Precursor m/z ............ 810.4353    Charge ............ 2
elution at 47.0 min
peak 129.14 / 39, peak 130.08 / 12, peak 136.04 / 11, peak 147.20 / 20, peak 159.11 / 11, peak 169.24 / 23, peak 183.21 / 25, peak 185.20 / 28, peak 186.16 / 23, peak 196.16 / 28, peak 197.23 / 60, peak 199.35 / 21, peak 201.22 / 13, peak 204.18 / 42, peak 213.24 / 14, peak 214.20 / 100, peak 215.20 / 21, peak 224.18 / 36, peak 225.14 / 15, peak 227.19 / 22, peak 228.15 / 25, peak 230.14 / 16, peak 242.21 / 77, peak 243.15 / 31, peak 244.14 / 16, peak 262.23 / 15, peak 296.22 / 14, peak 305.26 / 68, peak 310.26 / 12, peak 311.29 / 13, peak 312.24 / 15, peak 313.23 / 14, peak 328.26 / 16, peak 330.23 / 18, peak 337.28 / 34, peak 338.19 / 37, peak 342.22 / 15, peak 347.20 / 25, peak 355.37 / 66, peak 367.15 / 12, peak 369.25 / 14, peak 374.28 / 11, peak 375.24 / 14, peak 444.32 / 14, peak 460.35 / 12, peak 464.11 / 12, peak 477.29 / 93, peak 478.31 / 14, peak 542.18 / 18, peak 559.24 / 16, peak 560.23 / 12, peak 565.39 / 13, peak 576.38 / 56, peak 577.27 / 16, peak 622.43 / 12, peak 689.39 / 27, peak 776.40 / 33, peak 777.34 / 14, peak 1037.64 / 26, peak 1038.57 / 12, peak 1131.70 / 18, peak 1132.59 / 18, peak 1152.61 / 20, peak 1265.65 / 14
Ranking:
  QLLLDNFSLVGDTGK: 99%
Precursor error: -0.4 ppm
Explained intensity: 53%
Backbone bonds with an ion: 11 of 14
Protein match: PAT complex subunit CCDC47 (412935, A0A7M7MT76)
Neutral mass: 1618.856 Da
Peaks accounted for: a2 at 214.20 | y5 at 477.29 | b2 at 242.21 | y3 at 305.26 | b3 at 355.37 | y6 at 576.38 | y2 at 204.18 | y1-H2O at 129.14 | b3-NH3 at 338.19 | b2-H2O at 224.18 | b3-H2O at 337.28 | y8 at 776.40 | y7 at 689.39 | y10 at 1037.64 | y11 at 1152.61 | y1 at 147.20 | y6+i at 577.27 | y8+i at 777.34 | y5+i at 478.31 | y12 at 1265.65 | b5-H2O at 565.39 | y10+i at 1038.57

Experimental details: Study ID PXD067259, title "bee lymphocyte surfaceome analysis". Sample organism: Apis mellifera. Hemolymph hemocytes pelleted, washed with EDTA-DPBS or EDTA-ABC, cell-surface shaving with trypsin 1 h at 37°C, supernatant further digested 16 h, Omix tip cleanup; nano LC (uPAC column) on Orbitrap Exploris 240, 60 min DDA shotgun. Experimental condition: material: hemocytes; extract: cell-surface tryptic shaving peptides. Protein cleavage by trypsin. Tandem mass spectra were obtained on Orbitrap Exploris 240 by means of HCD fragmentation. MS2 resolution: low (0.5 m/z tolerance).